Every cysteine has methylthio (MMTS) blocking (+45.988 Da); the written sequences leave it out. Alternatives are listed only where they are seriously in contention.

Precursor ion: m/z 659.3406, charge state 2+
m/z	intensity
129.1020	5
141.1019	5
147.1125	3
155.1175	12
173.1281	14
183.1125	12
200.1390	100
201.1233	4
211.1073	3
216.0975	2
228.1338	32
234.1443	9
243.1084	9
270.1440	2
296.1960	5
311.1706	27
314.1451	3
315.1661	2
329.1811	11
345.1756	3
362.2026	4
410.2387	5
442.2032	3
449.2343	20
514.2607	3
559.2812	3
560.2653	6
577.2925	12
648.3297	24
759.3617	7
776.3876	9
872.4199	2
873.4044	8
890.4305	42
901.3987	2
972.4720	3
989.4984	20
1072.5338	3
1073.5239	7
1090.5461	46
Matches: {"NITVNQAQSQSK": "99%"}
Molecular formula: C53H92N18O21 | Theoretical neutral mass: 1316.6684 Da | Mass error: -1.4 ppm | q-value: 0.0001 | Measured neutral mass: 1316.667 Da
Identified fragments:
| m/z | ion |
|---|---|
| 200.14 | a2 |
| 1090.55 | y10 |
| 890.43 | y8 |
| 228.13 | b2 |
| 311.17 | b3-H2O |
| 648.33 | y6 |
| 989.50 | y9 |
| 449.23 | y4 |
| 173.13 | int TV-CO |
| 183.11 | int TV-H2O |
| 577.29 | y5 |
| 329.18 | b3 |
| 234.14 | y2 |
| 776.39 | y7 |
| 243.11 | int NQ |
| 873.40 | y8-NH3 |
| 759.36 | y7-NH3 |
| 1073.52 | y10-NH3 |
| 560.27 | y5-NH3 |
| 129.10 | y1-H2O |
| 410.24 | b4-H2O |
| 362.20 | y3 |
| 201.12 | int TV |
| 314.15 | int NQA |
| 147.11 | y1 |
| 559.28 | y5-H2O |
| 972.47 | y9-NH3 |
| 211.11 | b2-NH3 |
| 1072.53 | y10-H2O |
| 442.20 | int NQAQ |
| 345.18 | y3-NH3 |
| 216.10 | int QS |
| 872.42 | y8-H2O |
| 315.17 | int TVN |

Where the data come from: The sample originates from Marchantia polymorpha. The proteins were cleaved with trypsin. Fragment spectra were generated by HCD and measured on Orbitrap Exploris 480.